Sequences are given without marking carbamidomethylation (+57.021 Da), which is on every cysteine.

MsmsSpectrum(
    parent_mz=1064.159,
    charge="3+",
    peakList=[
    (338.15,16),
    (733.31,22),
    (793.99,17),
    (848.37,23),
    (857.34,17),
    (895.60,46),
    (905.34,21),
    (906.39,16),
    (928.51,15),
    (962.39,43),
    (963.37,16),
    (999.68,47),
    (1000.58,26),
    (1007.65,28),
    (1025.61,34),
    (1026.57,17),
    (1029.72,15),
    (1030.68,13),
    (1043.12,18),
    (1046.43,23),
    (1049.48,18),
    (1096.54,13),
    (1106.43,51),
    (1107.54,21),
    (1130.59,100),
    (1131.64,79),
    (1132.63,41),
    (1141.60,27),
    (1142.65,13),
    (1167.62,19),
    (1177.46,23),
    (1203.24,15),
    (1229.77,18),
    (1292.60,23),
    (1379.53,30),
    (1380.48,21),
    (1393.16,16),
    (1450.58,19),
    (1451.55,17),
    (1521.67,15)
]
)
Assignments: 733.31 [y9]; 848.37 [y10]; 905.34 [y11]; 962.39 [y12]; 1049.48 [y13]; 1106.43 [y14]; 1177.46 [y15]; 1292.60 [y16]; 1379.53 [y17]; 1450.58 [y18]; 1521.67 [y19]; 1025.61 [y27^2]; 1096.54 [y29^2]; 1167.62 [y31^2]; 1203.24 [y32^2]; 857.34 [b9]; 928.51 [b10]; 1141.60 [b13]; 1007.65 [b25^2]; 1043.12 [b26^2]; 1229.77 [b31^2]; 1393.16 [b36^2]; 963.37 [y12 iso1]; 1107.54 [y14 iso1]; 1142.65 [b13 iso1]; 1380.48 [y17 iso1]; 1451.55 [y18 iso1]
Best match: TKDDLAAAAAAAAGGGGSAAAAASDAGSGGN[+0.9840]GGAAASGSR
Confidence: fairly high, 90%
Mods: deamidation on N31; Theoretical neutral mass: 3189.4519 Da; Intensity explained: 57%; Bond coverage: 17 of 39; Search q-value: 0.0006; From protein: Dihydrolipoamide acetyltransferase component of pyruvate dehydrogenase complex (CHLRE_04g228350v5, A0A2K3DUS0); Residues: 277-316; Measured neutral mass: 3189.455 Da

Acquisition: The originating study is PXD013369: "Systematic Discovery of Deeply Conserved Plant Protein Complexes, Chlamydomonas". In terms of species, the sample is from Chlamydomonas reinhardtii. Co-fractionation mass spectrometry (CF-MS) of Chlamydomonas reinhardtii native protein extracts, used to find conserved plant protein complexes. Whole-organism extract of strain UTEX 90 was separated by size exclusion and by ion exchange chromatography. An attempted nuclear extract of the cell-wall-less strain UTEX 2337 was separated by size exclusion. Each fraction was analysed by LC-MS/MS. Proteolysis: trypsin. Fragment m/z values are accurate only to about 0.5.